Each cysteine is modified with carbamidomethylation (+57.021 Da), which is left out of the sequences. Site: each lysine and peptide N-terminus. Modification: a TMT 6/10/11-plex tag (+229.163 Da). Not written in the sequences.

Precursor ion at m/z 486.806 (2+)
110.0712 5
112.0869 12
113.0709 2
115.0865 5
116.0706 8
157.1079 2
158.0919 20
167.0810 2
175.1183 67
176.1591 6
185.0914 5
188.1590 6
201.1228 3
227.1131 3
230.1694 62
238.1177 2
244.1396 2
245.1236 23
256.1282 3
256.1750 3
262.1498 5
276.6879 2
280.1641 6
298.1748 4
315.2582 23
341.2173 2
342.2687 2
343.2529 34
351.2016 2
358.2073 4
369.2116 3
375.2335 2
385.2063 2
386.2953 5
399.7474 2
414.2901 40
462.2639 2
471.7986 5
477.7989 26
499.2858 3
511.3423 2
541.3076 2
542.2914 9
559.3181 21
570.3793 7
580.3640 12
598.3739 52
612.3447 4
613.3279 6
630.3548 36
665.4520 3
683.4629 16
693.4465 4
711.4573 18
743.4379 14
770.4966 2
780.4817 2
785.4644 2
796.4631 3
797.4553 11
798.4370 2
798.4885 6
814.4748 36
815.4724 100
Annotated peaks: 175.12 y1 +R; 262.15 y2 +S; 375.23 y3 +I; 462.26 y4 +S; 559.32 y5 +P; 280.16 y5(2+); 630.35 y6 +A; 343.25 b1 +L; 414.29 b2 +A; 511.34 b3 +P; 598.37 b4 +S; 711.46 b5 +I; 798.49 b6 +S; 157.11 y1-18; 158.09 y1-17; 244.14 y2-18; 245.12 y2-17; 358.21 y3-17; 541.31 y5-18; 542.29 y5-17; 612.34 y6-18; 613.33 y6-17; 580.36 b4-18; 693.45 b5-18; 780.48 b6-18; 315.26 a1; 386.30 a2; 570.38 a4; 683.46 a5; 770.50 a6; 477.80 precursor-18(2+); 167.08 int. PS-18; 185.09 int. PS; 201.12 int. SI; 238.12 int. APS-18; 256.13 int. APS; 298.17 int. PSI; 369.21 int. APSI; 385.21 int. PSIS; 112.09 imm R-17; 230.17 cleaved tag
Peptide call: LAPSISR [very likely] / IAPSISR [long shot]
PTMs: only the fixed ones; Molecular formula: C40[13C]4H78N11[15N]O12; Explained intensity: 71%; Measured neutral mass: 971.597 Da; Stretches of unproven order: none

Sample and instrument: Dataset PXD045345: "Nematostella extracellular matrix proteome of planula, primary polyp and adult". Sample from Nematostella vectensis. Sample conditions: material: decellularized mesoglea (extracellular matrix). Protein cleavage by trypsin. Instrument: Q Exactive.